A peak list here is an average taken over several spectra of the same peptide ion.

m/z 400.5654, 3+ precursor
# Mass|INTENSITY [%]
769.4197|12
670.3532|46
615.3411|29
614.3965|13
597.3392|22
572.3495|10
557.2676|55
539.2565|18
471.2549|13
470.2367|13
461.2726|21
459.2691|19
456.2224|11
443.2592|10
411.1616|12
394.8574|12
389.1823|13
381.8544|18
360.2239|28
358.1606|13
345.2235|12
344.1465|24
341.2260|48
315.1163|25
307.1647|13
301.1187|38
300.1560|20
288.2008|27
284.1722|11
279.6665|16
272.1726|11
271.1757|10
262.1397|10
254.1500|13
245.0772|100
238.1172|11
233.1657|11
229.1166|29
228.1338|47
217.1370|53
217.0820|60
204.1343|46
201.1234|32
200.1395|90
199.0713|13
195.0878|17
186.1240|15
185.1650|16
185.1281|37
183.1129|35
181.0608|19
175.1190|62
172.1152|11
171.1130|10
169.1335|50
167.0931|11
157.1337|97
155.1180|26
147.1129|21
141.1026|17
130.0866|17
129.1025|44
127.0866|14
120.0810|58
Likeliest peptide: NILMIGPTGVGK
Certainty: 99%
Modified residues: none
Theoretical neutral mass: 1198.6744 Da
Bonds covered: 7 of 11
Protein match: ATP-dependent protease ATPase subunit HslU (hslU, P0A6H5)
Protein positions: 52-63
Organism: Escherichia coli
Order taken from the database: N1-I2, L3-I5, G9-V10
Fragment assignments: 147.1129 -> y1, 204.1343 -> y2, 360.2239 -> y4, 461.2726 -> y5, 279.6665 -> y6^2+, 615.3411 -> y7, 228.1338 -> b2, 129.1025 -> y1-H2O, 130.0866 -> y1-NH3, 186.1240 -> y2-H2O, 443.2592 -> y5-H2O, 597.3392 -> y7-H2O, 200.1395 -> a2

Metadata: The biological material was derived from Escherichia coli. Fragmentation = HCD.